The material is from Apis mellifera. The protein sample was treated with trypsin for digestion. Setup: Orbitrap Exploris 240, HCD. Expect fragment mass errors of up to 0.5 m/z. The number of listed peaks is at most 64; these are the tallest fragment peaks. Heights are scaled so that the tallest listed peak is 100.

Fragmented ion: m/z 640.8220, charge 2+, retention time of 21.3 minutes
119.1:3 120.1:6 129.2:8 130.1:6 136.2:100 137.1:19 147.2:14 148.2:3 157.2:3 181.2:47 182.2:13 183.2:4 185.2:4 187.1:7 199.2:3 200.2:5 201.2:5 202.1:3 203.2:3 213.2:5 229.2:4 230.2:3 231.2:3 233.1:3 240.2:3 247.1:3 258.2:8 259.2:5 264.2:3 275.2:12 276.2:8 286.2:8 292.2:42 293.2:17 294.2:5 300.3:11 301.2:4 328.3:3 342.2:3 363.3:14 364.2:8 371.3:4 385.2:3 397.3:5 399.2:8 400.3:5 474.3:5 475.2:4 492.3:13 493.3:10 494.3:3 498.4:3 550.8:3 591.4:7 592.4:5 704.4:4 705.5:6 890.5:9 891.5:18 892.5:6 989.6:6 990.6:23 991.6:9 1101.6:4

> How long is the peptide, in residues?
The peptide is 11 residues long.

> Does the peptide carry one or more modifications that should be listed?
No modifications to list.

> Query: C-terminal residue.
Lysine [K].

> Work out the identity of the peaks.
y_1 +K: 147.2
y_2 +E: 276.2
y_4 +ES: 492.3
y_5 +V: 591.4
y_6 +L: 704.4
y_8 +GE: 890.5
y_9 +V: 989.6
b_2 +YQ: 292.2
y_1-H2O: 129.2
y_2-H2O: 258.2
y_4-H2O: 474.3
b_2-NH3: 275.2
a_2: 264.2
y_3 or a_3: 363.3

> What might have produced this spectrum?
YQVGELVESEK
Assignment confidence: 99%
Alternative assignments: none in contention

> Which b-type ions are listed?
b2.